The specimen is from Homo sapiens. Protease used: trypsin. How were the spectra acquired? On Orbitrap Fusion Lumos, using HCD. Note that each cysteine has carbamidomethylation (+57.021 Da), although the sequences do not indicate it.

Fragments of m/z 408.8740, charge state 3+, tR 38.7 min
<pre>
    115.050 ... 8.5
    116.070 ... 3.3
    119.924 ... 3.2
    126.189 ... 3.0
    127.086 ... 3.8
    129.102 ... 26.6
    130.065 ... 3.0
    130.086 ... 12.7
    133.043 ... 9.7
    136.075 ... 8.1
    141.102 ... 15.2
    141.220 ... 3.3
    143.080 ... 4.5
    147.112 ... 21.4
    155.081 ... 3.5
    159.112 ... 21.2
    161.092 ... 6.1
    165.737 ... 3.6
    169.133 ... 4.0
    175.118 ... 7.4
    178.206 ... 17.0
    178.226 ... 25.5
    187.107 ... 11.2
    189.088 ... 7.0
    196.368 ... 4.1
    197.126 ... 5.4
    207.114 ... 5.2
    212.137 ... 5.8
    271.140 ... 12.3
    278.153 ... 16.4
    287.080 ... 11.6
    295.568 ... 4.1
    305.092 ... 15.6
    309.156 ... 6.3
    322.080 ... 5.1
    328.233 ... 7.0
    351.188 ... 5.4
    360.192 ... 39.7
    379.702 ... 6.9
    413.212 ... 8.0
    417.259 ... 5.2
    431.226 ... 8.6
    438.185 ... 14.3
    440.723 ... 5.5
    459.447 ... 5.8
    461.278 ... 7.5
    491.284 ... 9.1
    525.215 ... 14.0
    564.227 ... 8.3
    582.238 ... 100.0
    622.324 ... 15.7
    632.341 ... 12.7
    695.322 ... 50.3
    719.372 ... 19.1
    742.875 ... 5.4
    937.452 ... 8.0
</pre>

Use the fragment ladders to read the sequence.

Neutral precursor mass: 1223.600 Da, from m/z 408.8740 at charge 3+.

y ions in order from the C-terminus, measured from water plus a proton (19.018):
y1 147.112: +128.094 = K
y2 278.153: +131.041 = M
y3 438.185: +160.032 = C(+57.02)
y4 525.215: +87.030 = S
y5 582.238: +57.023 = G
y6 695.322: +113.084 = L/I
y 937.452: +242.130 = possibly E + L/I, or K + N
Last y -> MH+ (whole peptide): 287.16 = possibly M + R

So far the sequence reads [287.16][242.130]LGSCMK, with masses in place of the unread parts. Leu and Ile weigh the same, so both are written L.

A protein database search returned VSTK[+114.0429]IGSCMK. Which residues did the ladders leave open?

287.16: VST, 287.148 by calculation
242.130: K[+114.0429], 242.138 by calculation
The peptide's calculated mass is 1223.600 Da.

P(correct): 0.99
Peaks accounted for: 582.238 (y5), 695.322 (y6), 129.102 (y1-H2O), 147.112 (y1), 159.112 (a2), 278.153 (y2), 305.092 (internal GSC), 438.185 (y3), 525.215 (y4), 130.086 (y1-NH3), 287.080 (internal GSC-H2O), 187.107 (b2), 133.043 (imm(C(cam))), 431.226 (internal STK[+114.0429]), 564.227 (y5-H2O), 413.212 (internal STK[+114.0429]-H2O), 937.452 (y7), 189.088 (internal ST), 161.092 (internal ST-CO)